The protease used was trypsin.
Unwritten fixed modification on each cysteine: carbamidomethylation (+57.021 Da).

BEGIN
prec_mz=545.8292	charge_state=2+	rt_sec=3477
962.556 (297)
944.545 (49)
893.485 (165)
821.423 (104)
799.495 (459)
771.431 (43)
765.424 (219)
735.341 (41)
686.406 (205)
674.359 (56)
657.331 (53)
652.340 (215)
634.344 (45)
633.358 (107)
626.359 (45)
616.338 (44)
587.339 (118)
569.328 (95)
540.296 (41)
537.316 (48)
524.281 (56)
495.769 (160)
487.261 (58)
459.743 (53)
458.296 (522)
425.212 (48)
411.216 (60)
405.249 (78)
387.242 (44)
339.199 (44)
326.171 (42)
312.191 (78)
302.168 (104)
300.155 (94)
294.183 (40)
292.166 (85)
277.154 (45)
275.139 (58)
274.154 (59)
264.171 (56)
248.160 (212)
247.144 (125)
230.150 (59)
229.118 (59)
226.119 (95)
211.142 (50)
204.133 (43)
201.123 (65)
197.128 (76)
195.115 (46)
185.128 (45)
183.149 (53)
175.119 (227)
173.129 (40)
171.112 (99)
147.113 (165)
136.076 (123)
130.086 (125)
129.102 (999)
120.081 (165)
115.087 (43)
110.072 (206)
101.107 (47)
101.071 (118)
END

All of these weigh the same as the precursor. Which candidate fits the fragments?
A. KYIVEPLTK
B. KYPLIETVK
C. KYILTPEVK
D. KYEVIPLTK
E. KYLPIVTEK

A, that is, KYIVEPLTK. b and y ions matched to peaks: 11 for A, 5 for B, 7 for C, 8 for D and 7 for E.

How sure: 0.99
Peak identities: 147.113 = y1; 248.160 = y2; 458.296 = y4; 587.339 = y5; 686.406 = y6; 799.495 = y7; 962.556 = y8; 292.166 = b2; 405.249 = b3; 633.358 = b5; 944.545 = b8; 129.102 = y1-H2O; 130.086 = y1-NH3; 230.150 = y2-H2O; 569.328 = y5-H2O; 274.154 = b2-H2O; 275.139 = b2-NH3; 387.242 = b3-H2O; 616.338 = b5-NH3; 101.107 = a1; 264.171 = a2; 537.316 = parent-NH3++; 183.149 = int. PL-CO; 201.123 = int. VE-CO; 211.142 = int. PL; 229.118 = int. VE; 277.154 = int. YI; 294.183 = int. PLT-H2O; 312.191 = int. PLT; 326.171 = int. VEP; 136.076 = Y immonium
Probably mixed in: TPQIQVYSR (2+, m/z 546.30): 175.119 = y1; 425.212 = y3; 524.281 = y4; 652.340 = y5; 765.424 = y6; 893.485 = y7